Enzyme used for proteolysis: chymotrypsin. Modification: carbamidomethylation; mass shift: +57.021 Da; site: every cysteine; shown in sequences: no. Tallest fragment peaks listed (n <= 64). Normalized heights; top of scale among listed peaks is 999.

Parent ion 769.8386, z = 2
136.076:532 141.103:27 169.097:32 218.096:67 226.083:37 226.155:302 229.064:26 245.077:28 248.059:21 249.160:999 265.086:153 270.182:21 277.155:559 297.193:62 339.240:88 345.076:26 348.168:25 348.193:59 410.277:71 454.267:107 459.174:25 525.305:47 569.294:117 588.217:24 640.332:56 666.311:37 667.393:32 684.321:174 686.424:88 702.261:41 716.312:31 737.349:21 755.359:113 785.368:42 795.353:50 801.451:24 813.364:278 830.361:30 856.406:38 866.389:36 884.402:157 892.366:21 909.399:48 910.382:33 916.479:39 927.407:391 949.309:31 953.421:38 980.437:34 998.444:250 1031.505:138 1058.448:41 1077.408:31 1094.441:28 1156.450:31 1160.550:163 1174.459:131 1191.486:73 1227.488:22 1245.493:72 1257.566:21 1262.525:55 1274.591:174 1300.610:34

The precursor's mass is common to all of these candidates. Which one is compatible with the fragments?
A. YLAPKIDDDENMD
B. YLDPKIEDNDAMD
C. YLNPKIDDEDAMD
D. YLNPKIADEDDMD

It is A, YLAPKIDDDENMD. Matched ions (b and y): 12 for A, 4 for B, 4 for C and 4 for D.

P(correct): 99%
Annotated peaks: immonium Y = 136.076 | internal-AP-CO = 141.103 | internal-AP = 169.097 | internal-PK = 226.155 | internal-DE = 245.077 | a2 = 249.160 | y2 = 265.086 | b2 = 277.155 | internal-APK = 297.193 | internal-PKI = 339.240 | b3 = 348.193 | internal-LAPK = 410.277 | internal-PKID = 454.267 | internal-IDDD = 459.174 | internal-PKIDD = 569.294 | internal-PKIDDD = 684.321 | b6 = 686.424 | b7 = 801.451 | b8 = 916.479 | y8-NH3 = 949.309 | b9 = 1031.505 | y9-NH3 = 1077.408 | y9 = 1094.441 | b10 = 1160.550 | y10-NH3 = 1174.459 | y10 = 1191.486 | y11-NH3 = 1245.493 | b11-NH3 = 1257.566 | y11 = 1262.525 | b11 = 1274.591